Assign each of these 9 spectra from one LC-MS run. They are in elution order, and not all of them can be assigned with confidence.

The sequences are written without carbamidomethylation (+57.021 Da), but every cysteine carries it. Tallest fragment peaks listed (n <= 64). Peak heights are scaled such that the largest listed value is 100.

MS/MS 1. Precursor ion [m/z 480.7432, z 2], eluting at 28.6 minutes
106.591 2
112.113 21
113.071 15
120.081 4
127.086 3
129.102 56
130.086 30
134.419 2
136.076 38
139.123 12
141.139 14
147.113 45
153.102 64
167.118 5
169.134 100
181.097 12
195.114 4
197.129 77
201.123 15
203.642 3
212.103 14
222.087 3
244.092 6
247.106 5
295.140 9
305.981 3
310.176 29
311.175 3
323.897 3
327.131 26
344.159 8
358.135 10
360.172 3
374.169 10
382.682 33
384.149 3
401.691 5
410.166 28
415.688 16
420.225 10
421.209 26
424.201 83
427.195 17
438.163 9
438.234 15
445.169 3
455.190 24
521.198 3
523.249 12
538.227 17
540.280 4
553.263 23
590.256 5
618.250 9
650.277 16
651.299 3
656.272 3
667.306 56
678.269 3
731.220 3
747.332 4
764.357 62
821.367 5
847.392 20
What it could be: not identified

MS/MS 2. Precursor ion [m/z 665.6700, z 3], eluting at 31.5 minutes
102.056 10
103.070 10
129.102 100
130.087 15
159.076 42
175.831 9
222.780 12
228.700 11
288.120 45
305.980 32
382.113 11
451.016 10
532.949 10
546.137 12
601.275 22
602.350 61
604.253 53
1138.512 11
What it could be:
  TGELEVKNM[+15.9949]DMKPGSTLK picked at isotope +1 | very weak, 30%
  TGELEVKNMDM[+15.9949]KPGSTLK picked at isotope +1 | very weak, 25%
  none of these | weak, 45%
Too few site-determining ions to place the modification firmly.
Peaks accounted for for the leading candidate: 602.350 y6, 159.076 b2, 288.120 b3, 129.102 y1-18, 130.087 y1-17, 102.056 imm E

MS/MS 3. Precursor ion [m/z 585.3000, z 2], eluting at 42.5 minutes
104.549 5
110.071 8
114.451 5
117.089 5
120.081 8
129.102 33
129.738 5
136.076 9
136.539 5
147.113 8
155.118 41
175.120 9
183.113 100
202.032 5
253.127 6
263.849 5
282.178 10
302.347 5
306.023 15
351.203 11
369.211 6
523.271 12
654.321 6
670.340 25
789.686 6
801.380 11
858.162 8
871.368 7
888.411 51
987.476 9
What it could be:
  [+26.0157]-VGVSMFNRPH | moderate, 80%
  none of these | very weak, 20%
Peaks accounted for: 253.127 y2, 523.271 y4, 670.340 y5, 801.380 y6, 888.411 y7, 987.476 y8, 183.113 b2, 282.178 b3, 369.211 b4, 351.203 b4-18, 155.118 a2, 110.071 imm H, 120.081 imm F

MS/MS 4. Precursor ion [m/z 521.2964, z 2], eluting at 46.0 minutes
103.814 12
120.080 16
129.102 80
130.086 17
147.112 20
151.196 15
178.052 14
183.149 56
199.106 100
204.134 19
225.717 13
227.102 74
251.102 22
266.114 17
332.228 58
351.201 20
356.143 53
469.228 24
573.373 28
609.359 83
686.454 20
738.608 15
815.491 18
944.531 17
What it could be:
  PEELIQKGK | very strong, 99%
Modified residues: none; Theoretical neutral mass: 1040.5866 Da; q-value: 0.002; Protein: Fatty acid-binding protein, liver (FABP1, P07148); Protein's organism: Homo sapiens
Peaks accounted for: 147.112 y1, 204.134 y2, 332.228 y3, 573.373 y5, 686.454 y6, 815.491 y7, 944.531 y8, 227.102 b2, 356.143 b3, 469.228 b4, 129.102 y1-18, 130.086 y1-17, 199.106 a2

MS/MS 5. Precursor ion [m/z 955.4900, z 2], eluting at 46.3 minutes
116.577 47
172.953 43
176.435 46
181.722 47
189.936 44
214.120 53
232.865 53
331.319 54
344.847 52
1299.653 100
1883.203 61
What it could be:
  AAAPGGLASSCGRRGVHQR picked at isotope +2 | weak, 60%
  none of these | weak, 40%
Peaks accounted for: 1299.653 y11, 214.120 b3

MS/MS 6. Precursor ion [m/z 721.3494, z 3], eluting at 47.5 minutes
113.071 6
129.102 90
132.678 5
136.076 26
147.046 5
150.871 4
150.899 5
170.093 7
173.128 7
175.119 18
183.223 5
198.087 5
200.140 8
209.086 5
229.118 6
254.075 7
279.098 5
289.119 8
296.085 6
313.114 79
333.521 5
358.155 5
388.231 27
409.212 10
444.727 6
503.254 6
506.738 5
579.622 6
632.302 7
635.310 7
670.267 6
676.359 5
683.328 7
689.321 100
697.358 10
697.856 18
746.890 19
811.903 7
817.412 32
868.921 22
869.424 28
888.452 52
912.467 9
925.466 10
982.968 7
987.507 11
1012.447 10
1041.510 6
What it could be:
  [+26.0157]-NGDLDEVKDYVAKGEDVNR | strong, 85%
  none of these | very weak, 15%
Modified residues: an acetaldehyde adduct on the N-terminus; Theoretical neutral mass: 2161.0287 Da; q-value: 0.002; Protein: Myotrophin (MTPN, P58546); Protein's organism: Homo sapiens
Peaks accounted for: 175.119 y1, 388.231 y3, 503.254 y4, 632.302 y5, 689.321 y6, 817.412 y7, 409.212 y7^2, 888.452 y8, 444.727 y8^2, 987.507 y9, 697.358 y12^2, 746.890 y13^2, 868.921 y15^2, 925.466 y16^2, 982.968 y17^2, 198.087 b2, 313.114 b3, 670.267 b6, 1012.447 b9, 506.738 b9^2, 296.085 b3-17, 113.071 a1, 170.093 a2, 200.140 int AK, 229.118 int DL, 279.098 int DY, 136.076 imm Y, 869.424 y15^2 isotope

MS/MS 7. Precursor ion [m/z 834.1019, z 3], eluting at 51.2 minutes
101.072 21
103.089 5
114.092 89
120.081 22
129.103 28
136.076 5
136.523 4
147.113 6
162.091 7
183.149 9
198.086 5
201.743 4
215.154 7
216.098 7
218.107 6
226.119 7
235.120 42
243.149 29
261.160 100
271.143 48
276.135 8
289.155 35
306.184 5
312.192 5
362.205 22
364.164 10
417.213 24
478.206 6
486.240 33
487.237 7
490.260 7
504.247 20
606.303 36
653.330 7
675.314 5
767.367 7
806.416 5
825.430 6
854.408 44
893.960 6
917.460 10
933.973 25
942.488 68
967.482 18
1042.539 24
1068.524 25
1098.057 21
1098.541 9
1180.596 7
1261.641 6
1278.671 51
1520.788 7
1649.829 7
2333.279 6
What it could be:
  [+42.0106]-VFQSLPHENKPLTLSNYQTNK | strong, 85%
  none of these | very weak, 15%
Modified residues: acetylation on the N-terminus; Theoretical neutral mass: 2499.2758 Da; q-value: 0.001; Protein: Cystatin-B (CSTB, P04080); Protein's organism: Homo sapiens
Peaks accounted for: 147.113 y1, 261.160 y2, 362.205 y3, 490.260 y4, 653.330 y5, 767.367 y6, 854.408 y7, 967.482 y8, 1068.524 y9, 1278.671 y11, 1520.788 y13, 1649.829 y14, 825.430 y14^2, 893.960 y15^2, 942.488 y16^2, 1042.539 y18^2, 289.155 b2, 417.213 b3, 504.247 b4, 129.103 y1-18, 1261.641 y11-17, 933.973 y16-17^2, 1098.057 y19-17^2, 271.143 b2-18, 486.240 b4-18, 114.092 a1, 198.086 int QS-18, 216.098 int QS, 235.120 int PH, 276.135 int FQ, 312.192 int PLT, 364.164 int PHE, 478.206 int PHEN, 606.303 int PHENK, 101.072 imm Q, 120.081 imm F, 136.076 imm Y

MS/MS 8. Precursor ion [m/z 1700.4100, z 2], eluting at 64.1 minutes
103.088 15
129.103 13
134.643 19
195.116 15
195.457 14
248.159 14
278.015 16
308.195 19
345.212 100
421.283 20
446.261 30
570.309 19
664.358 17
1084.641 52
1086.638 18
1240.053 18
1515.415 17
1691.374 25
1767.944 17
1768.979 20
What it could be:
  LAGAWASEAYSPQGLKPVVSTEAPPIIFATPTK picked at isotope +2 | weak, 60%
  none of these | weak, 40%
Peaks accounted for: 248.159 y2, 345.212 y3, 446.261 y4, 664.358 y6, 1084.641 y10, 570.309 b6, 129.103 y1-18, 308.195 int PPI, 421.283 int PPII

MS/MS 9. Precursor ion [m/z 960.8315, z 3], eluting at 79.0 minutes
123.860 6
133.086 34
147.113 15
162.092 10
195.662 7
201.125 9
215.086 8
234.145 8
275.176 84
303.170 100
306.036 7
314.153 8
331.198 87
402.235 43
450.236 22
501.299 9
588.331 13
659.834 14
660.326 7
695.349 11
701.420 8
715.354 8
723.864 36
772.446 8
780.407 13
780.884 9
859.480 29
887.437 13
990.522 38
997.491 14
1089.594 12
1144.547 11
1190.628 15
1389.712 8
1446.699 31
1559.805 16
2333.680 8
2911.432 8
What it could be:
  [+26.0157]-IYFPIRDSWNAGIMTVMSALSVAPSK | strong, 85%
  none of these | very weak, 15%
Modified residues: an acetaldehyde adduct on the N-terminus; Theoretical neutral mass: 2879.4714 Da; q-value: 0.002; Protein: MICOS complex subunit MIC13 (MICOS13, Q5XKP0); Protein's organism: Homo sapiens
Peaks accounted for: 147.113 y1, 234.145 y2, 331.198 y3, 402.235 y4, 501.299 y5, 588.331 y6, 701.420 y7, 772.446 y8, 859.480 y9, 990.522 y10, 1089.594 y11, 1190.628 y12, 303.170 b2, 450.236 b3, 659.834 b10^2, 1389.712 b11, 695.349 b11^2, 1446.699 b12, 723.864 b12^2, 1559.805 b13, 780.407 b13^2, 715.354 b12-17^2, 887.437 b15-18^2, 275.176 a2, 201.125 int TV

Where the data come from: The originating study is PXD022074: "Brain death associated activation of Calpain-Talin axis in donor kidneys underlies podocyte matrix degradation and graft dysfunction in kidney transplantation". The specimen is from Homo sapiens. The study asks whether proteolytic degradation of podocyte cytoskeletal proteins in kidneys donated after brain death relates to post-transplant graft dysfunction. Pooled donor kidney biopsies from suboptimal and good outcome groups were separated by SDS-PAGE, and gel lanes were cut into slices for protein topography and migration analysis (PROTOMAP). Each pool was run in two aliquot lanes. Sample conditions: run type: fraction series; material: kidney cortex biopsy, pooled; fraction: gel slice 23. Proteins were cut into peptides with trypsin. The mass spectrometer was Q Exactive HF.